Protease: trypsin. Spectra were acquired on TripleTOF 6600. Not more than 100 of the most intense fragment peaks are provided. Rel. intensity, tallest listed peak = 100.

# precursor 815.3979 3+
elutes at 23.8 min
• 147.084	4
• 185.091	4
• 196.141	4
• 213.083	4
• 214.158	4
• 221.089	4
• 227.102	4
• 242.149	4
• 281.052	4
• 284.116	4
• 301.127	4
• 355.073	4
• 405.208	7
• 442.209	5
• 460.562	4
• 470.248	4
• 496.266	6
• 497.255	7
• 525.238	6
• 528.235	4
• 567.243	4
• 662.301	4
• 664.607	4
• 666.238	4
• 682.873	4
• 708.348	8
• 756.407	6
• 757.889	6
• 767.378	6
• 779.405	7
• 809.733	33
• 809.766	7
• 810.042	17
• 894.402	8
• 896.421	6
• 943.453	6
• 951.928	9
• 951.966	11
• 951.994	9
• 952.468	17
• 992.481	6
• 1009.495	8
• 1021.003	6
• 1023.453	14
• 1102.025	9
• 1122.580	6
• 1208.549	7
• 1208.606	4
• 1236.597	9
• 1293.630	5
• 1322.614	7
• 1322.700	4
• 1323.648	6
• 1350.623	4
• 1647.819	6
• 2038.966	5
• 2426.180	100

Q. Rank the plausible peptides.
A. QLYHPEQLINGKEDAANNYAR (0.99)

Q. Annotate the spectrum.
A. y6 = 708.348, y8 +DA = 894.402, y9 +E = 1023.453, y11 +GK = 1208.549, y12 +N = 1322.614, y17++ = 951.966, y19++ +YH = 1102.025, b2 +QL = 242.149, b3 +Y = 405.208, b7 = 896.421, b8 +L = 1009.495, b9 +I = 1122.580, y17-NH3++ = 943.453, b4-NH3 = 525.238, b8-NH3 = 992.481, b13-NH3++ = 767.378, b14-H2O = 1647.819, b17-H2O++ = 952.468, a2 = 214.158, parent-NH3+++ = 809.733

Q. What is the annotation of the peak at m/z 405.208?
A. m/z 405.208 corresponds to b3, i.e. the first 3 residues (QLY), charge 1+.

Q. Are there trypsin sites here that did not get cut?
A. The enzyme failed to cut after K12, giving a count of 1.

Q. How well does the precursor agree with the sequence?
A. The calculated value is m/z 815.4033, and the resulting error is -6.6 ppm.

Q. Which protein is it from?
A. Tubulin alpha chain (X801_00719, A0A1S8X9E4), residues 159 to 179; the same sequence is also encoded elsewhere (other genes: 1).